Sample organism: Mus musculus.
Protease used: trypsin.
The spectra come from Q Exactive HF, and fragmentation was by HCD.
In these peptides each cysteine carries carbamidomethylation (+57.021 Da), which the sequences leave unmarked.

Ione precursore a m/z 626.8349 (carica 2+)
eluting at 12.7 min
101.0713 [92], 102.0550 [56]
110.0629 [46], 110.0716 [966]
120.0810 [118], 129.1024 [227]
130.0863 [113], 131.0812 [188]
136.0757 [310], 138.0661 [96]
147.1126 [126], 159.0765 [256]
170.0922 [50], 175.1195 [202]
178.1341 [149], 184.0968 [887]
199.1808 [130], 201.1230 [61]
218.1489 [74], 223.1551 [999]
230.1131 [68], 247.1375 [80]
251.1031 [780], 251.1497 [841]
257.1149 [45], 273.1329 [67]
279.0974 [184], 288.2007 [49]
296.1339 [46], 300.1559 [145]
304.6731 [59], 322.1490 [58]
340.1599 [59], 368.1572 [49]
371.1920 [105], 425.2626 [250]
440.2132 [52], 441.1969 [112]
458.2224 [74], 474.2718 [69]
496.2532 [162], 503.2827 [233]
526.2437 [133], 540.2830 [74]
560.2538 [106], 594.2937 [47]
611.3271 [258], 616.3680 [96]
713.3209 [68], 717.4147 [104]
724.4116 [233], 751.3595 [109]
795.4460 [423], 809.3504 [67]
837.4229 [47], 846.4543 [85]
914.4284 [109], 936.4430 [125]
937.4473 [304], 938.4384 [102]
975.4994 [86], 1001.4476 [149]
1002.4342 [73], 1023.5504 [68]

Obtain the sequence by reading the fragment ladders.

The precursor sits at m/z 626.8349 with charge 2+, so the neutral mass is 1251.655 Da.

y series (read from the C-terminus; start 19.018, water plus a proton):
y1 175.1195: +156.1017 = R
y2 288.2007: +113.0812 = L/I
y3 425.2626: +137.0619 = H
y4 540.2830: +115.0204 = D
y5 611.3271: +71.0441 = A
y6 724.4116: +113.0845 = L/I
y7 795.4460: +71.0344 = A
y 1023.5504: +228.1044 = a gap (could be D + L/I, or E + V, or M + P, or N + N, in either order)
MH+ minus the last y ion: 229.11 = a gap (could be Q + T, in either order)

b-ion ladder, read starting at the N-terminus, from a single proton (1.007):
b2 159.0765: +158.0692 = a gap (could be A + S, or G + T, in either order)
b3 230.1131: +71.0366 = A
b 458.2224: +228.1093 = a gap (could be D + L/I, or E + V, or M + P, in either order)

Together the steps give [158.0692]A[228.1093]ALADHLR, with each open stretch written as its mass. Each L may be isoleucine.

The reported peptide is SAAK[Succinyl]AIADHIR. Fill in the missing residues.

158.0692: SA, 158.069 by calculation
228.1093: K[Succinyl], 228.111 by calculation
Calculated mass 1251.657 Da; observed 1251.655 Da.

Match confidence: 90%
Fragment annotation: 175.1195: y1 +R; 288.2007: y2 +I; 425.2626: y3 +H; 540.2830: y4 +D; 611.3271: y5 +A; 724.4116: y6 +I; 795.4460: y7 +A; 1023.5504: y8 +K[Succinyl]; 159.0765: b2 +SA; 230.1131: b3 +A; 458.2224: b4 +K[Succinyl]; 594.2937: y5-NH3; 503.2827: y8-H2O^2; 440.2132: b4-H2O; 441.1969: b4-NH3; 131.0812: a2; 300.1559: int. IAD; 371.1920: int. AAK[Succinyl]; 110.0716: Imm-H